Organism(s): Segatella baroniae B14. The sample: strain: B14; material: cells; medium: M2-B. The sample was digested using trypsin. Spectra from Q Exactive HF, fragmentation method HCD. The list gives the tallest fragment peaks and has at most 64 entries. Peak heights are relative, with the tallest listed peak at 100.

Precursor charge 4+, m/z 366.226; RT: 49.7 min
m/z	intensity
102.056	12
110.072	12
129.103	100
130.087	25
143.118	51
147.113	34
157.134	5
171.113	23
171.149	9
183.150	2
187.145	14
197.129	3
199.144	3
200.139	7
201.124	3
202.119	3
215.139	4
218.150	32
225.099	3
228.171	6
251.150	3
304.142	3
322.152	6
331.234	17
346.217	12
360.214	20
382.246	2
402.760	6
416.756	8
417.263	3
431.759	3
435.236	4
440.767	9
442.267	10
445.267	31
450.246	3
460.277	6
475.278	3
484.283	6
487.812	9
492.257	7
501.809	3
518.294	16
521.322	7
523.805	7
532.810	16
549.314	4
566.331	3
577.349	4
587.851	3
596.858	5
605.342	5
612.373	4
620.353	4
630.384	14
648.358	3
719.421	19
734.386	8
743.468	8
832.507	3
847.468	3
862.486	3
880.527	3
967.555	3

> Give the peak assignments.
147.113	y1
218.150	y2
331.234	y3
460.277	y4
630.384	y6
743.468	y7
880.527	y8
440.767	y8++
967.555	y9
484.283	y9++
532.810	y10++
596.858	y11++
171.113	b2
719.421	b7
360.214	b7++
832.507	b8
416.756	b8++
445.267	b9++
501.809	b10++
566.331	b11++
129.103	y1-H2O
130.087	y1-NH3
200.139	y2-H2O
201.124	y2-NH3
442.267	y4-H2O
612.373	y6-H2O
431.759	y8-H2O++
475.278	y9-H2O++
523.805	y10-H2O++
587.851	y11-H2O++
143.118	a2
171.149	int. VV-CO
199.144	int. VV
225.099	int. SH
228.171	int. VK
251.150	int. HL
304.142	int. PSH-H2O
322.152	int. PSH
435.236	int. PSHL
450.246	int. KPSH
492.257	int. PSHLG
605.342	int. PSHLGL
102.056	immonium E
110.072	immonium H

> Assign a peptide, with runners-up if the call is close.
AVVKPSHLGLELAK (prob. 0.99)

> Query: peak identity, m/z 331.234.
You are looking at y3 at m/z 331.234, which corresponds to the last 3 residues (LAK), charge 1+.

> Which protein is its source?
Alpha-glucosidase (susB, D8DXY7), residues 51 to 64.